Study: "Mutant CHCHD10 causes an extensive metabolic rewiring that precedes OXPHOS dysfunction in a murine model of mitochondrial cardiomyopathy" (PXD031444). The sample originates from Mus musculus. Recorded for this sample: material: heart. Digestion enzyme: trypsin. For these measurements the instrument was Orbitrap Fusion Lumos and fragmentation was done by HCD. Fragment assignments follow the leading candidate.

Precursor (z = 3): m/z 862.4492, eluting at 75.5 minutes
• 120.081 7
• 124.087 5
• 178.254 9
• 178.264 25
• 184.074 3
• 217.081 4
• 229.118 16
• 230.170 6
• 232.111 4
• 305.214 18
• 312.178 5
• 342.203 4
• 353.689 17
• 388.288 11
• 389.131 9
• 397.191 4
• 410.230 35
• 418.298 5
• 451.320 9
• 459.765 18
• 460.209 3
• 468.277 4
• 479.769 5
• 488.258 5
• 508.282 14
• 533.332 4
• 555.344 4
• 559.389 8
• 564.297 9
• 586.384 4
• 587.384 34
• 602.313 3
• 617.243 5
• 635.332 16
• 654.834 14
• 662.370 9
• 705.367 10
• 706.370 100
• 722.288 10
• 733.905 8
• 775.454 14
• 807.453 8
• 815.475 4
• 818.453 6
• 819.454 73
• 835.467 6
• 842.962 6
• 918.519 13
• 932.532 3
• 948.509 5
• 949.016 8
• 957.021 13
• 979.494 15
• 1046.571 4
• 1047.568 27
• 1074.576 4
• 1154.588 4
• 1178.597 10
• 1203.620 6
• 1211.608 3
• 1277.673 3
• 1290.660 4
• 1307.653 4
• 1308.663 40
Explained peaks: {"722.288": "y6", "1154.588": "y7 +K(+304.21)", "1211.608": "y8 +G", "1308.663": "y9 +P", "654.834": "y9^2", "564.297": "b3 +(+304.21)-SGD", "635.332": "b4 +A", "706.370": "b5 +A", "819.454": "b6 +I", "918.519": "b7 +V", "1047.568": "b8 +E", "1178.597": "b9 +M", "1277.673": "b10 +V", "932.532": "b13^2 +PGK(+304.21)", "1046.571": "b15^2 +PM", "217.081": "y2-H2O", "1290.660": "y9-H2O", "229.118": "internal VE", "342.203": "internal IVE", "389.131": "internal PMC(+57.02)", "587.384": "internal PGK(+304.21)", "617.243": "internal PMC(+57.02)VE", "815.475": "internal PGK(+304.21)PM", "305.214": "intact tag"}
Candidate: (+304.21)-SGDAAIVEMVPGK(+304.21)PMC(+57.02)VES [99%]
Elemental formula: C98[13C]14H187N23[15N]4O35S3
Theoretical neutral mass: 2584.3196 Da
Precursor error: +2.4 ppm
Bonds covered: 12 of 18
Protein: Elongation factor 1-alpha 2 (Eef1a2, P62631)
Protein positions: 396-414
Taxon: Mus musculus
Termini: one end was not made by the enzyme